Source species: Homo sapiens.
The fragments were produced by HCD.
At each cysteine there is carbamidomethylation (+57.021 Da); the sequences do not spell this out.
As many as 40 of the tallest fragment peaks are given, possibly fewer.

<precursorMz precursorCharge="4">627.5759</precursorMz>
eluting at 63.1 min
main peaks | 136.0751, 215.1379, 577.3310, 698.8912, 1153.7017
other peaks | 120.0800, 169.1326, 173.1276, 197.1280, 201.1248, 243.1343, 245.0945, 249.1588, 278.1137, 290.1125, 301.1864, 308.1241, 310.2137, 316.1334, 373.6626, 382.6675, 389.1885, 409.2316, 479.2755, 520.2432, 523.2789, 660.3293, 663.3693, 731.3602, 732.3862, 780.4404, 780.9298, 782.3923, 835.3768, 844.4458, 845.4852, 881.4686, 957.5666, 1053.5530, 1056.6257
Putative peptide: ELYNPM(ox)ALYGSVPVLLAHNPHR (confidence 99%)
Modified residues: oxidation on M6
Calculated monoisotopic mass: 2506.2791 Da
Mass error: -1.8 ppm
Intensity explained: 69%
Backbone bonds with an ion: 13 of 21
Species: Homo sapiens
Assigned peaks: [(136.0751, "immonium Y"), (169.1326, "internal-VP-CO"), (197.1280, "internal-VP"), (215.1379, "a_2"), (243.1343, "b_2"), (245.0945, "internal-PM(ox)"), (278.1137, "internal-YN"), (290.1125, "internal-YGS-H2O"), (308.1241, "internal-YGS"), (310.2137, "internal-PVL"), (316.1334, "internal-PM(ox)A"), (409.2316, "y_3"), (479.2755, "y_8²⁺"), (520.2432, "b_4"), (523.2789, "y_4"), (577.3310, "y_10²⁺"), (660.3293, "y_5"), (663.3693, "y_18³⁺"), (698.8912, "y_13²⁺"), (731.3602, "y_6"), (780.4404, "y_14²⁺"), (835.3768, "b_7"), (844.4458, "y_7"), (1056.6257, "y_9")]